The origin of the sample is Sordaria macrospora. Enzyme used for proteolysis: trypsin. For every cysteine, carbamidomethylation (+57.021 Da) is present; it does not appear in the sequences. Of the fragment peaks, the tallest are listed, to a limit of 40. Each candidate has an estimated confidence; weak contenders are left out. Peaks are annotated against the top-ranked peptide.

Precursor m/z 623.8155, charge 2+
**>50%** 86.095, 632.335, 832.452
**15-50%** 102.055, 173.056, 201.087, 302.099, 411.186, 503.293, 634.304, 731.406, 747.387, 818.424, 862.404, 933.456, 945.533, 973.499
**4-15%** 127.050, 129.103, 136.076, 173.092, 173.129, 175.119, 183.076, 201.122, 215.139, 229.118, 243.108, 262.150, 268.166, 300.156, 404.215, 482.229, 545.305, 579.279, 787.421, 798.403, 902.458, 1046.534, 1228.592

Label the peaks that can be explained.
- imm(L/I), 86.095
- y9, 933.456
- y6, 634.304
- y7, 747.387
- b2, 201.087
- y8, 818.424
- a1, 102.055
- b4-H2O, 411.186
- a2, 173.092
- y10, 1046.534
- y4, 404.215
- y1-H2O, 129.103
- b5-H2O, 482.229
- b2-H2O, 183.076
- int(AID), 300.156

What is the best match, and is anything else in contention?
EAIDAITEAADK 0.90

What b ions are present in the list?
b2.